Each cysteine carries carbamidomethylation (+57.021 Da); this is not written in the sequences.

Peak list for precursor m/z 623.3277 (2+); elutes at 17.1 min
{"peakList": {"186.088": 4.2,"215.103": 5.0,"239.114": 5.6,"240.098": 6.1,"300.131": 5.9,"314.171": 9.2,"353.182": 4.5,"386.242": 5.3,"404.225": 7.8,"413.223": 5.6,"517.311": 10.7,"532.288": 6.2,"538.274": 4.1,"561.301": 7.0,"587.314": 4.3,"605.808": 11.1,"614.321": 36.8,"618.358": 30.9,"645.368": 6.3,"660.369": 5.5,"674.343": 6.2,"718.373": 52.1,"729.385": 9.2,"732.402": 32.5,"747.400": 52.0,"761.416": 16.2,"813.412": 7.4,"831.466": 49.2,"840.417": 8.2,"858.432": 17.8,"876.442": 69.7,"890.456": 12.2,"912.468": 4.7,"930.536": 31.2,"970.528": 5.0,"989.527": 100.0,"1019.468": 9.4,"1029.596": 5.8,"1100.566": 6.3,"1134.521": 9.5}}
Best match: QQLEETLASAR (very strong)
Mods: none; Molecular formula: C51H88N16O20; Mass error: +3.8 ppm; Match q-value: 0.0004; Stretches of unproven order: A8-R11
Explained peaks:
b2-H2O: 239.114
b2-NH3: 240.098
b3-NH3: 353.182
y4: 404.225
y5: 517.311
parent-H2O^2+: 614.321
y6: 618.358
y7-H2O: 729.385
y7: 747.400
y8-H2O: 858.432
y8: 876.442
y9: 989.527
y10-NH3: 1100.566

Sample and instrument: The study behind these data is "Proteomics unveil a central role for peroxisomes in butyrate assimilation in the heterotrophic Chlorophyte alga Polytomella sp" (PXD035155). Species of origin: Polytomella sp. SAG 198.80. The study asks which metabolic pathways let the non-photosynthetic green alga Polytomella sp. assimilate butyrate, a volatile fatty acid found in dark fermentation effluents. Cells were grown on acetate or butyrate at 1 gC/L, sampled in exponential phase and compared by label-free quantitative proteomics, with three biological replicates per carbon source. The digesting enzyme was trypsin. Instrument | Q Exactive HF.